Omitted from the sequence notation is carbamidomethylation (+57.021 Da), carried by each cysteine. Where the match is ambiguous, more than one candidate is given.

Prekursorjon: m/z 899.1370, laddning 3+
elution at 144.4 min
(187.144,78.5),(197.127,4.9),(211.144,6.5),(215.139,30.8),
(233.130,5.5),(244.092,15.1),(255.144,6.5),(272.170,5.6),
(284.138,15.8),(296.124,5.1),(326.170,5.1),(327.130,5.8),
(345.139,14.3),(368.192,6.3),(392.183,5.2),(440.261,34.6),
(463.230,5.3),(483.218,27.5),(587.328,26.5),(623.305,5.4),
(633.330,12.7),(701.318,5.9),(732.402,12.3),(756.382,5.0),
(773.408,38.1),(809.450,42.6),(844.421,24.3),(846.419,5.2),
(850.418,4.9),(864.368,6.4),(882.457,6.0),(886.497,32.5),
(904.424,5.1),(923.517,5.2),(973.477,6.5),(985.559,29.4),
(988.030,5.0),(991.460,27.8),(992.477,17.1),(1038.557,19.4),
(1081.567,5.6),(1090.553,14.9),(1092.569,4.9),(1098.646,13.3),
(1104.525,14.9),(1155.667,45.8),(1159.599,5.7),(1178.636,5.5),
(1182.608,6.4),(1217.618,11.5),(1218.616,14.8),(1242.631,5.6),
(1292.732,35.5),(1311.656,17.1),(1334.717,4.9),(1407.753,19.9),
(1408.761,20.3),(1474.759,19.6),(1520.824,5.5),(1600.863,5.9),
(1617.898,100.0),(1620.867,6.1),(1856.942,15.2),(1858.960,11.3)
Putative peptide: TLYDQTENIPIDHGLVLWFPAPR
Confidence: 99%
Other candidates: none close
PTMs: none
Elemental formula: C126H187N31O35
Monoisotopic mass: 2694.3806 Da
Mass error: +3.2 ppm
Share of listed intensity explained: 62%
Protein match: MnmE (MEDL_46557, A0A8S3TJZ4)
Stretches of unproven order: T1-L2, D4-I9, P20-A21, P22-R23
Peak labels: y2 = 272.17; y4 = 440.26; y5 = 587.33; y6 = 773.41; y7 = 886.50; y8 = 985.56; y9 = 1098.65; y10 = 1155.67; y11 = 1292.73; y12 = 1407.75; y13 = 1520.82; y14 = 1617.90; y14^2+ = 809.45; y20^2+ = 1159.60; b2 = 215.14; y2-NH3 = 255.14; y6-NH3 = 756.38; y14-NH3 = 1600.86; b2-H2O = 197.13; a2 = 187.14; internal IP = 211.14; internal DQ = 244.09; internal PID = 326.17; internal DQT-H2O = 327.13; internal DQT = 345.14; internal LYD = 392.18; internal PIDH = 463.23; y12 isotope = 1408.76

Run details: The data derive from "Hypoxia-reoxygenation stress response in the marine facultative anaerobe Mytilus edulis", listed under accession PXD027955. The sample is from Mytilus edulis. Sample conditions: material: digestive gland mitochondria; extract: phosphoprotein enrichment; treatment: hypoxia-reoxygenation (10 min anoxia, 15 min reoxygenation). enzyme=trypsin. The instrument was Q Exactive.